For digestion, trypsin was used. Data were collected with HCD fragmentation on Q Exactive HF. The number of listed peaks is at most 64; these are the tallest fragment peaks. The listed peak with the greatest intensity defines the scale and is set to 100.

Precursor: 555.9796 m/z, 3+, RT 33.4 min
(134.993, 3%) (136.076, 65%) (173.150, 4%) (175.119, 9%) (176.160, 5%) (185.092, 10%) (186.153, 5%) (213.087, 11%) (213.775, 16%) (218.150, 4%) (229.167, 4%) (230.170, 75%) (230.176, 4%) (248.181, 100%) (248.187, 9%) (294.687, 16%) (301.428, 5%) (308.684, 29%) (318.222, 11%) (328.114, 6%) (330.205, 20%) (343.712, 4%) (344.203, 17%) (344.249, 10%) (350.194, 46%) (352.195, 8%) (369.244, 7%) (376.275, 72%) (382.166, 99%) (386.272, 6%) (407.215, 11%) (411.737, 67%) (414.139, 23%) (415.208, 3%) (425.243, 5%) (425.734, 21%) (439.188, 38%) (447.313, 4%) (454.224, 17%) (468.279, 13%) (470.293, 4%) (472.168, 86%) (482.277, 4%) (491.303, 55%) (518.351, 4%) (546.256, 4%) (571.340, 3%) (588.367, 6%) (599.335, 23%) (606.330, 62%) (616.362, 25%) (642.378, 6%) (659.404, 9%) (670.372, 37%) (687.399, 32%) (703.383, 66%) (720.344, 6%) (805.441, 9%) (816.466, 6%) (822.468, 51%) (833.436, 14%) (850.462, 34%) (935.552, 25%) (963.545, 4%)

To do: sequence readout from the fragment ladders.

Given a precursor m/z of 555.9796 and a charge of 3+, the neutral mass equals 1664.917 Da.

The y ladder begins at 19.018 (water plus a proton) and is read from the C-terminus:
y1 376.275: +357.257 = K(+229.16)
y2 491.303: +115.028 = D
y3 606.330: +115.027 = D
y4 703.383: +97.053 = P
y5 816.466: +113.083 = L/I
From the final y ion to the whole peptide (MH+): 849.46 = unidentified residues

b series, read from the N-terminus, beginning at a proton (1.007):
b1 386.272: +385.265 = R with the terminal +229.16
b3 616.362: +230.090 = a gap that could be E + T, or M + V
b4 687.399: +71.037 = A
b5 850.462: +163.063 = Y
b6 963.545: +113.083 = L/I

Combined: [TMT6plex]-R[gap 230.090]AYLPDDK[TMT6plex]. These steps give only the mass of each gap. Each L may be isoleucine.

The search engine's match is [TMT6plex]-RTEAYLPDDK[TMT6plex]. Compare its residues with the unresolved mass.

230.090 = TE (calculated 230.090)
The peptide's calculated mass is 1664.914 Da.

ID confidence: 0.99
Annotated peaks: 136.076 -> immonium Y, 185.092 -> internal PD-28, 213.087 -> internal PD, 230.170 -> intact tag, 308.684 -> b3(2+), 328.114 -> internal PDD, 344.203 -> b4(2+), 352.195 -> y4(2+), 376.275 -> y1, 386.272 -> b1, 425.734 -> b5(2+), 470.293 -> b2-17, 482.277 -> b6(2+), 491.303 -> y2, 588.367 -> a3, 599.335 -> b3-17, 606.330 -> y3, 616.362 -> b3, 659.404 -> a4, 670.372 -> b4-17, 687.399 -> b4, 703.383 -> y4, 816.466 -> y5, 822.468 -> a5, 833.436 -> b5-17, 850.462 -> b5, 935.552 -> a6, 963.545 -> b6